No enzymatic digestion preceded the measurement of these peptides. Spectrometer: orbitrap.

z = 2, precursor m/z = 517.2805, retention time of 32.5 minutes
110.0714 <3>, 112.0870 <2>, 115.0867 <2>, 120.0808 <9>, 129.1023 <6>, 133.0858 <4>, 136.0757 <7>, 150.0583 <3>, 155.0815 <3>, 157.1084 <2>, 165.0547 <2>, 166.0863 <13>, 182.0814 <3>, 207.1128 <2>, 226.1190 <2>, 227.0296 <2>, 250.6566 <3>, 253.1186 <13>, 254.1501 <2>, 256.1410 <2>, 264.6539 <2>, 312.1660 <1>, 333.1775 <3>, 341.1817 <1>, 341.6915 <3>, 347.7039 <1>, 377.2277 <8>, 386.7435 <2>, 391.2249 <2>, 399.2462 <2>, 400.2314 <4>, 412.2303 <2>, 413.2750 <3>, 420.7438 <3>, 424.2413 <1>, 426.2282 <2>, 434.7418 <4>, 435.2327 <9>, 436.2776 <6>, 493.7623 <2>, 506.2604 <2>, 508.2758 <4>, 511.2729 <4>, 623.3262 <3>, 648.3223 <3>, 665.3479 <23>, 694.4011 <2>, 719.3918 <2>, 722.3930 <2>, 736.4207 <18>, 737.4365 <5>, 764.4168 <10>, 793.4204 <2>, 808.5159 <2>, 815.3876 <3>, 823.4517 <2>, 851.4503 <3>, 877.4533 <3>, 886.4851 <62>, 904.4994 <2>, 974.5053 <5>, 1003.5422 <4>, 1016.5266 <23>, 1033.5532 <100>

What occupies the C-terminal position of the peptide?
Phenylalanine (F).

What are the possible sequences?
- RQRSPGVSF | 0.99

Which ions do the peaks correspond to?
immonium R-NH3 = 112.0870 | immonium F = 120.0808 | y1 = 166.0863 | y2 = 253.1186 | int. PGV = 254.1501 | b4-NH3++ = 256.1410 | b4++ = 264.6539 | b6-NH3++ = 333.1775 | int. SPGV = 341.1817 | b6++ = 341.6915 | b7++ = 391.2249 | a3 = 413.2750 | b3-NH3 = 424.2413 | b8-NH3++ = 426.2282 | b8++ = 434.7418 | y5 = 506.2604 | prec-H2O++ = 508.2758 | b4-NH3 = 511.2729 | b6-NH3 = 665.3479 | b7-NH3 = 764.4168 | b8-NH3 = 851.4503 | y8 = 877.4533 | prec = 1033.5532

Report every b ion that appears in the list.
b4, b6, b7 and b8.